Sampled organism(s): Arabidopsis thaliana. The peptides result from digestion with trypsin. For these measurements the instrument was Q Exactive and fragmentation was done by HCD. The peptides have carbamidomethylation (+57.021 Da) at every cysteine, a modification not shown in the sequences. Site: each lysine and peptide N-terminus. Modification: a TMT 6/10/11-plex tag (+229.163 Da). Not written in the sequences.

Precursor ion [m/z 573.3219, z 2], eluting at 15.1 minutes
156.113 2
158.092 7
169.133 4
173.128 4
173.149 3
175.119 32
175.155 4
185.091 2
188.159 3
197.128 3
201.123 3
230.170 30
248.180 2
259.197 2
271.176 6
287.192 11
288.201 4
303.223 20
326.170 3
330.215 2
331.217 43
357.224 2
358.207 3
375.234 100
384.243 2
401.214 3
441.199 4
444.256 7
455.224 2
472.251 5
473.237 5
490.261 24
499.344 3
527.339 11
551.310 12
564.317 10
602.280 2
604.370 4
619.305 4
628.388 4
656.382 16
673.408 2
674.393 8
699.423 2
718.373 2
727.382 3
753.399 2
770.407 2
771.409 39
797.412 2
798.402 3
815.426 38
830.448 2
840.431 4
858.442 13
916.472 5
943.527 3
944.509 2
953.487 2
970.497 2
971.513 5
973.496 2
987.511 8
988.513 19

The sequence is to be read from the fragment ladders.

The precursor appears at m/z 573.3219 with charge 2+; its neutral mass is 1144.629 Da.

y series read C-terminus first; origin at water plus a proton (19.018):
y1 175.119: +156.101 = R
y2 288.201: +113.082 = L/I
y3 375.234: +87.033 = S
y4 490.261: +115.027 = tentatively D
y5 619.305: +129.044 = E
y6 718.373: +99.068 = V
y7 815.426: +97.053 = P
Subtracting the last y ion from MH+: 330.21 = T with the terminal +229.16

b series, read from the N-terminus, starting from a proton (1.007):
b1 331.217: +330.210 = T with the terminal +229.16
b3 527.339: +196.122 = perhaps P + V (order unknown)
b4 656.382: +129.043 = E
b5 771.409: +115.027 = tentatively D
b6 858.442: +87.033 = S
Subtracting water and the last b ion from MH+: 269.18 = perhaps L/I + R (order unknown)

Combined: TPVE(115.027 Da)SLR. These steps give only the mass of each gap. Leu and Ile weigh the same, so both are written L.

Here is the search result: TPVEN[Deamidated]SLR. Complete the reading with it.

N[Deamidated] accounts for the 115.027 gap (calc. 115.027).
Total: 1144.629 Da calculated, 1144.629 Da from the precursor.

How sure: high, 99%
Peak annotations:
  158.092 y1-NH3
  169.133 int(PV-CO)
  173.128 int(SL-CO)
  175.119 y1
  197.128 int(PV)
  201.123 int(SL)
  230.170 intact tag
  271.176 y2-NH3
  288.201 y2
  303.223 a1
  326.170 int(PVE)
  331.217 b1
  357.224 y3-H2O
  358.207 y3-NH3
  375.234 y3
  441.199 int(PVEN[Deamidated])
  472.251 y4-H2O
  473.237 y4-NH3
  490.261 y4
  499.344 a3
  527.339 b3
  564.317 p-H2O++
  602.280 y5-NH3
  619.305 y5
  628.388 a4
  656.382 b4
  718.373 y6
  753.399 b5-H2O
  771.409 b5
  797.412 y7-H2O
  798.402 y7-NH3
  815.426 y7
  830.448 a6
  840.431 b6-H2O
  858.442 b6